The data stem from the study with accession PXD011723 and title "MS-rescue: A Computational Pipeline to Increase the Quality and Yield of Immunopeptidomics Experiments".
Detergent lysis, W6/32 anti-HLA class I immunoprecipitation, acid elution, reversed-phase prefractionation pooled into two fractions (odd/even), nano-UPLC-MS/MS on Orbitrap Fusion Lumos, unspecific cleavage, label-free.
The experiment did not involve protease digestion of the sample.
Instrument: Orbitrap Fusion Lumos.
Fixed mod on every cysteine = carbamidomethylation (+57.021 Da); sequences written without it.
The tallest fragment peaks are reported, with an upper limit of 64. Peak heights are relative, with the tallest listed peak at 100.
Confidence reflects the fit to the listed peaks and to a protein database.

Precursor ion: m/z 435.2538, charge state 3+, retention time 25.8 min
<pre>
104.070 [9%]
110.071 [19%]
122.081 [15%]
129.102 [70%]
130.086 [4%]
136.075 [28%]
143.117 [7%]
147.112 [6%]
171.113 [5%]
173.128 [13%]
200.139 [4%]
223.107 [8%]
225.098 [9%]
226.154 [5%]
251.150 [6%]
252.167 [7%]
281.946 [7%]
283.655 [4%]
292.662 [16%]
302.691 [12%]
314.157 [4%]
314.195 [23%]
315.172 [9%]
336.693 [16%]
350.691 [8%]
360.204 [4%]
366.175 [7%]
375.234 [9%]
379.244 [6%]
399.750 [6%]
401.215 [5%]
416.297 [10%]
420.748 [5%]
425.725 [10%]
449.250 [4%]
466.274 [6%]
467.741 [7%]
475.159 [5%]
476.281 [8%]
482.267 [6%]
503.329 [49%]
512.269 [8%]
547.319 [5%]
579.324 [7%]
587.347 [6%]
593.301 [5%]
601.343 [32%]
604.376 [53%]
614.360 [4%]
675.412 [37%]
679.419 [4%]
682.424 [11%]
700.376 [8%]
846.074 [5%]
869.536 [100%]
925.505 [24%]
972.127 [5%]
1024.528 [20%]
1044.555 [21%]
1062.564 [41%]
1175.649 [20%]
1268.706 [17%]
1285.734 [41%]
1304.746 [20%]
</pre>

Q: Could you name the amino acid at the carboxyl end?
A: The residue is lysine (K).

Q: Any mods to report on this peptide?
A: No, nothing to report.

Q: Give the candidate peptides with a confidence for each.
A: KLHSYATSIRK
Confidence: 0.99
Next best: none

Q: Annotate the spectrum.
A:
110.071 imm. H
129.102 y1-H2O
130.086 y1-NH3
136.075 imm. Y
147.112 y1
200.139 y3-NH3 2+
225.098 HS internal
251.150 LH internal
252.167 y4 2+
302.691 y5 2+
315.172 b5 2+
350.691 b6 2+
379.244 b3
401.215 b7 2+
416.297 y3
449.250 b4-NH3
466.274 b4
503.329 y4
579.324 b10 2+
587.347 y5-NH3
604.376 y5
675.412 y6
700.376 b6
925.505 y8
1044.555 y9-H2O
1062.564 y9
1175.649 y10